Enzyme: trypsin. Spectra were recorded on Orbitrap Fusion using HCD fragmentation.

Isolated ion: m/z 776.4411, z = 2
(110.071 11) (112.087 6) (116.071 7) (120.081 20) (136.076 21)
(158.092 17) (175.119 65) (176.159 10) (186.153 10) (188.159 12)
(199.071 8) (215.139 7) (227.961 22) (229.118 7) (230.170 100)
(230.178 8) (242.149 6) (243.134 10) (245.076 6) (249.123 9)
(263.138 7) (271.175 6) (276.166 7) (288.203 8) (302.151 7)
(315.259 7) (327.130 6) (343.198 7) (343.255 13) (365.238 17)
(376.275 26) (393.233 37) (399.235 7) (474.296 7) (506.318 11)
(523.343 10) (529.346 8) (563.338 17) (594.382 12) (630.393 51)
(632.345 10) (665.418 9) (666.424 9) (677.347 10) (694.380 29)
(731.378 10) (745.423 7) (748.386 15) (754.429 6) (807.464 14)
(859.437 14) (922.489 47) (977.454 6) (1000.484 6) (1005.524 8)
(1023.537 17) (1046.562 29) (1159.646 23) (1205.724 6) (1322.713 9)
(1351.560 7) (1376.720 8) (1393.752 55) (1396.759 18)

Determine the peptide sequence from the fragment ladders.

The neutral mass is 1550.868 Da for the 2+ precursor at m/z 776.4411.

In the y series, reading runs from the C-terminus and begins at water plus a proton (19.018):
y1 175.119: +156.101 = R
y2 288.203: +113.084 = L/I
y4 529.346: +241.143 = perhaps L/I + Q (order unknown)
y5 630.393: +101.047 = T
y6 745.423: +115.030 = D
y? 1046.562: +301.139 = a gap, left open
y? 1159.646: +113.084 = L/I
From the final y ion to the full peptide (MH+): 392.23 = Y with the terminal +229.16

b ions, from the N-terminus, starting at a proton (1.007):
b1 393.233: +392.226 = Y with the terminal +229.16
b2 506.318: +113.085 = L/I
b3 563.338: +57.020 = G
b4 694.380: +131.042 = M
b5 807.464: +113.084 = L/I
b6 922.489: +115.025 = D
b7 1023.537: +101.048 = T

Combined: [TMT6plex]-YLGMLDT[241.143]LR. These steps give only the mass of each gap. I and L are not distinguished.

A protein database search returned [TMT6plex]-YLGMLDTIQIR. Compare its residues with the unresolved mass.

IQ weighs 241.143, for the gap of 241.143.
Its calculated mass is 1550.869 Da, and the precursor gives 1550.868.

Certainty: 0.99
Ions assigned: imm(R-NH3) 112.087, imm(Y) 136.076, y1-NH3 158.092, y1 175.119, internal TI 215.139, internal LD 229.118, whole tag 230.170, internal IQ 242.149, y2-NH3 271.175, y2 288.203, internal LGM 302.151, internal TIQ 343.198, a1 365.238, b1 393.233, y3-NH3 399.235, b2 506.318, y4 529.346, b3 563.338, y5 630.393, b4 694.380, y6 745.423, b5 807.464, b6 922.489, b7-H2O 1005.524, b7 1023.537, y9 1046.562, y10 1159.646